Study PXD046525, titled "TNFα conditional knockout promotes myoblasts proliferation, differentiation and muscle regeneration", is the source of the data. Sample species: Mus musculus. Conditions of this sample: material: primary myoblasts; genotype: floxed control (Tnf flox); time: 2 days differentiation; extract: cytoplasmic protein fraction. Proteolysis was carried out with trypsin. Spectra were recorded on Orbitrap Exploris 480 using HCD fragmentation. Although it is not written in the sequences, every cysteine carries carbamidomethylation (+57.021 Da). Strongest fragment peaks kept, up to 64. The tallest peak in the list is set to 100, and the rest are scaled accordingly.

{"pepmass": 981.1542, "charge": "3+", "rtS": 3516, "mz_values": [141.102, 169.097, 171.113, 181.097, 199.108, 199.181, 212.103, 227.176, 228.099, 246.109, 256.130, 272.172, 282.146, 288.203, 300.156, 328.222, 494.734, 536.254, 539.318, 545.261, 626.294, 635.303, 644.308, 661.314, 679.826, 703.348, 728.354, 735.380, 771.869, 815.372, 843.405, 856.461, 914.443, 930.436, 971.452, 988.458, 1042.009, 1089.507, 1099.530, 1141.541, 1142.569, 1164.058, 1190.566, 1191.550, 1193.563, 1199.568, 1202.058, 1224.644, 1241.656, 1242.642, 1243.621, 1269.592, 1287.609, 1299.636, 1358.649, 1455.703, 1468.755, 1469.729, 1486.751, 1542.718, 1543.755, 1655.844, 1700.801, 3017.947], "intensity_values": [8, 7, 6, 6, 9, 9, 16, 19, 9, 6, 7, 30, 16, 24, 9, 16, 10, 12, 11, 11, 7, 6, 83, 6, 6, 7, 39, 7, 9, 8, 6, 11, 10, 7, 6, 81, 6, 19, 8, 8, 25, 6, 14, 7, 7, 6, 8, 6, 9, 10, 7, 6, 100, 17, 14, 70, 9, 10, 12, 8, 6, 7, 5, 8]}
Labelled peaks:
288.203 y2
661.314 y5
988.458 y8
494.734 y8(2+)
1089.507 y9
545.261 y9(2+)
1190.566 y10
1287.609 y11
644.308 y11(2+)
1358.649 y12
679.826 y12(2+)
1455.703 y13
728.354 y13(2+)
1542.718 y14
771.869 y14(2+)
1700.801 y16
1202.058 y23(2+)
227.176 b2
328.222 b3
539.318 b5
856.461 b8
1241.656 b12
1486.751 b15
536.254 y9-18(2+)
1269.592 y11-18
635.303 y11-18(2+)
1193.563 y23-17(2+)
1224.644 b12-17
1468.755 b15-18
1469.729 b15-17
199.181 a2
141.102 int(PA-28)
169.097 int(PA)
171.113 int(TP-28)
181.097 int(TP-18)
199.108 int(TP)
212.103 int(PN)
228.099 int(GTS-18)
246.109 int(GTS)
256.130 int(SPA)
282.146 int(PTT-18)
300.156 int(PTT)
Candidate: LLTPNPGYGTQVGTSPAPTTPTEEEDLR
Est. probability: 0.99
Molecular formula: C127H201N33O47
Precursor mass error: +1.9 ppm
Bond coverage: 14 of 27
Precursor neutral mass: 2940.441 Da